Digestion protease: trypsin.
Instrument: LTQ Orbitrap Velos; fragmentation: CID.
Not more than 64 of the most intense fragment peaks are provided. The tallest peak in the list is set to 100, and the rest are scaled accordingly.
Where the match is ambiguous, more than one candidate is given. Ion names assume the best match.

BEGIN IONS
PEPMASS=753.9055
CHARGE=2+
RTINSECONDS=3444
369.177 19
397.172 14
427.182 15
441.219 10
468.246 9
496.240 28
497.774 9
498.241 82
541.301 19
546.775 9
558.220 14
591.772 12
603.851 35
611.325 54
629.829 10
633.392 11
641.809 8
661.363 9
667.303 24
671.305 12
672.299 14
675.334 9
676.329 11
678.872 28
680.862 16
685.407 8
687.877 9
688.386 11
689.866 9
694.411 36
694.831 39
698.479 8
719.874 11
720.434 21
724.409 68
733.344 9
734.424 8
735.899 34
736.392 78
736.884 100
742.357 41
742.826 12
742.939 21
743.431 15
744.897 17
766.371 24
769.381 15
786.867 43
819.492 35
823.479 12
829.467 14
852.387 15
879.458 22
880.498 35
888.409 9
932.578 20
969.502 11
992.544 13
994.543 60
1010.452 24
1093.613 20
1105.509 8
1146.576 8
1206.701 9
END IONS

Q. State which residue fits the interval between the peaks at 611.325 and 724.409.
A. Measured gap 113.084 versus residue mass 113.084: a match to leucine or isoleucine (L/I).

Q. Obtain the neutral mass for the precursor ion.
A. From (m/z − 1.00728) × 2 we get 1505.796 Da.

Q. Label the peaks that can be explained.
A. y3 +HER = 441.22 | y4 +G = 498.24 | y5 +I = 611.33 | y6 +I = 724.41 | y7 +V = 823.48 | y8 +G = 880.50 | y9 +N = 994.54 | y9^2 = 497.77 | y10 +V = 1093.61 | y11 +I = 1206.70 | y11^2 = 603.85 | y12^2 +D = 661.36 | b4-NH3 = 397.17 | b5-NH3 = 496.24 | b7-NH3 = 667.30 | b8-NH3 = 766.37 | b9-NH3 = 879.46 | b10-NH3 = 992.54 | precursor-H2O^2 = 744.90

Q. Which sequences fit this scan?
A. QGDIVNGVIIGHER [very strong]

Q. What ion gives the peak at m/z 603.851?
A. The peak at m/z 603.851 comes from y11^2, that is, the last 11 residues (IVNGVIIGHER), charge 2+.

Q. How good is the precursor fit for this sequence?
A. Using the theoretical m/z of 753.9048, one obtains an error of +0.9 ppm.

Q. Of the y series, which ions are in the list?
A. y3, y4, y5, y6, y7, y8, y9, y10, y11 and y12.

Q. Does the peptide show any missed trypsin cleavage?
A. Zero missed sites.